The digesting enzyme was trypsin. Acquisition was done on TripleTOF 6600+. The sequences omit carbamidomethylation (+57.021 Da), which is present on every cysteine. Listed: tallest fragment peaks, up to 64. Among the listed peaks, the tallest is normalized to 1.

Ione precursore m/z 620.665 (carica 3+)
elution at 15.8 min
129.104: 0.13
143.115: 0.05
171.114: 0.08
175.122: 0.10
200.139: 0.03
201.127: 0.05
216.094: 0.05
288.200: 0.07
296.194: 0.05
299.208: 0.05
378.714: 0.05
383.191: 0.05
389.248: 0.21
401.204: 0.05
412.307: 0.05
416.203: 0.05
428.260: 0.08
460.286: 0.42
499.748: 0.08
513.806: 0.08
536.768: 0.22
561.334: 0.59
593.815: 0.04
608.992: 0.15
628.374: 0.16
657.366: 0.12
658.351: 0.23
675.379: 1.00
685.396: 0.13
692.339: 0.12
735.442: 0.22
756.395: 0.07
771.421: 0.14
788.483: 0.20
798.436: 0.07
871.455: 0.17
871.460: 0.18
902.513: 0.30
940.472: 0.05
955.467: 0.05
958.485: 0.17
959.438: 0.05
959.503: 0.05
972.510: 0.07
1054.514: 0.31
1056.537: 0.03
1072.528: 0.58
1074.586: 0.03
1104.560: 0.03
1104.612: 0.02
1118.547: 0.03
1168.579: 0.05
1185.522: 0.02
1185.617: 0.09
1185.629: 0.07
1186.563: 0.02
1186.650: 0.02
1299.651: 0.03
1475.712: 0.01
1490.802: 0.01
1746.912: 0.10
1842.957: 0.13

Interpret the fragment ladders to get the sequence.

The uncharged mass of the precursor at m/z 620.665 (3+) is 1858.973 Da.

y ladder from the C-terminus, baseline water + proton = 19.018:
y1 175.122: +156.104 = R
y2 288.200: +113.078 = L/I
y3 389.248: +101.048 = T
y4 460.286: +71.038 = A
y5 561.334: +101.048 = T
y6 675.379: +114.045 = N
y8 902.513: +227.134 = maybe A + R, or L/I + N, or Q + V; order not shown
y10 1104.560: +202.047 = maybe D + S; order not shown
y 1746.912: +642.352 = an open gap
Taking the last y ion from MH+ leaves 113.07 = L/I

b ladder, starting at 1.007 for a proton, read from the N-terminus:
b2 171.114: +170.107 = maybe A + V, or G + L/I; order not shown
b 628.374: +457.260 = an open gap
b 871.455: +243.081 = maybe D + Q, or E + N, or G + W; order not shown
b 958.485: +87.030 = S
b 1072.528: +114.043 = N
b 1185.617: +113.089 = L/I
b 1299.651: +114.034 = N

Joining the ladders at b 171.114 and y 1746.912: 57.04 = G
Joining the ladders at b 628.374 and y 1104.560: 128.05 = Q
Joining the ladders at b 871.455 and y 1104.560: 115.03 = D

Combined: LG{457.260}QDSNLNTATLR. These steps give only the mass of each gap. Each L may be isoleucine.

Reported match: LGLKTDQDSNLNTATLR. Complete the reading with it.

Gap 457.260 -> LKTD (457.254)
Calculated mass 1858.975 Da; observed 1858.973 Da.

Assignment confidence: 99%
Identified fragments:
y6: 675.379
y5: 561.334
b10: 1072.528
y4: 460.286
b10-H2O: 1054.514
y8: 902.513
y6-NH3: 658.351
b10++: 536.768
y3: 389.248
b8: 871.455
b9: 958.485
b6: 628.374
y7-NH3: 771.421
y6-H2O: 657.366
b13-NH3++: 692.339
y1: 175.122
y16: 1746.912
b11: 1185.617
b2: 171.114
y2: 288.200
y9-NH3: 972.510
int. GLK: 299.208
b7++: 378.714
b9-H2O: 940.472
b11-NH3: 1168.579
y10: 1104.560
b12: 1299.651